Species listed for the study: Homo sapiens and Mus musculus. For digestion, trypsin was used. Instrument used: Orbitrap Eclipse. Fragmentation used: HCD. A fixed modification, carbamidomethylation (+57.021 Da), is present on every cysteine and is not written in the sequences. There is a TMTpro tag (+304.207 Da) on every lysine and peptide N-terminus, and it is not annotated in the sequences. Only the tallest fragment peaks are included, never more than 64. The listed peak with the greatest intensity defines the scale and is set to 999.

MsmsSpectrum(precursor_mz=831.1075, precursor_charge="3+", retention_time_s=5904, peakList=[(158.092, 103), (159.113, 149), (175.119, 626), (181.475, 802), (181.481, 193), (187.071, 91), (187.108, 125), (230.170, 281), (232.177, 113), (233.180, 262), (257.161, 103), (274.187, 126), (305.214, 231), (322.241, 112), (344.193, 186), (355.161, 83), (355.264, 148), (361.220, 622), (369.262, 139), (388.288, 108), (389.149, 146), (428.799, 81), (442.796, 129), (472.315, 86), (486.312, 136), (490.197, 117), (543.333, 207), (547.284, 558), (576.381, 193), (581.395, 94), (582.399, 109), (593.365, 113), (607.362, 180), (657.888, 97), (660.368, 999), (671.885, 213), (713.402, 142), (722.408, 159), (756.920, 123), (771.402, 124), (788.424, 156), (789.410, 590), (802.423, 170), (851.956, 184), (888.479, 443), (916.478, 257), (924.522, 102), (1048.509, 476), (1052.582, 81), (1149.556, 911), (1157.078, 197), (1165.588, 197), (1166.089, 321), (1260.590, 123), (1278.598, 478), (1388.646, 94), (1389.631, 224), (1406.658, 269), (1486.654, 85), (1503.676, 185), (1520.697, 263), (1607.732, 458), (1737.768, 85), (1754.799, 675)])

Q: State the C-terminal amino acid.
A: The residue is arginine (R).

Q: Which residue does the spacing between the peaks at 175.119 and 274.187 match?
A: Subtraction gives 99.068, which matches the residue mass of valine (V) (99.068).

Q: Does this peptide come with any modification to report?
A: Modifications to report: none.

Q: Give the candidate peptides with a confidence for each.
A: KFSNQETCVEIGESVR (prob. 99%)

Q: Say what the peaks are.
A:
- 158.092: y1-NH3
- 159.113: int(SV-CO)
- 175.119: y1
- 187.071: int(GE)
- 187.108: int(SV)
- 257.161: y2-NH3
- 274.187: y2
- 305.214: tag ion
- 344.193: y3-NH3
- 361.220: y3
- 369.262: b1 2+
- 389.149: int(CVE)
- 442.796: b2 2+
- 486.312: b3 2+
- 490.197: int(ETCV)
- 543.333: b4 2+
- 547.284: y5
- 607.362: b5 2+
- 660.368: y6
- 671.885: b6 2+
- 713.402: b7-H2O 2+
- 722.408: b7 2+
- 771.402: y7-H2O
- 789.410: y7
- 802.423: b8 2+
- 851.956: b9 2+
- 888.479: y8
- 916.478: b10 2+
- 1048.509: y9
- 1149.556: y10
- 1260.590: y11-H2O
- 1278.598: y11
- 1388.646: y12-H2O
- 1389.631: y12-NH3
- 1406.658: y12
- 1503.676: y13-NH3
- 1520.697: y13
- 1607.732: y14
- 1737.768: y15-NH3
- 1754.799: y15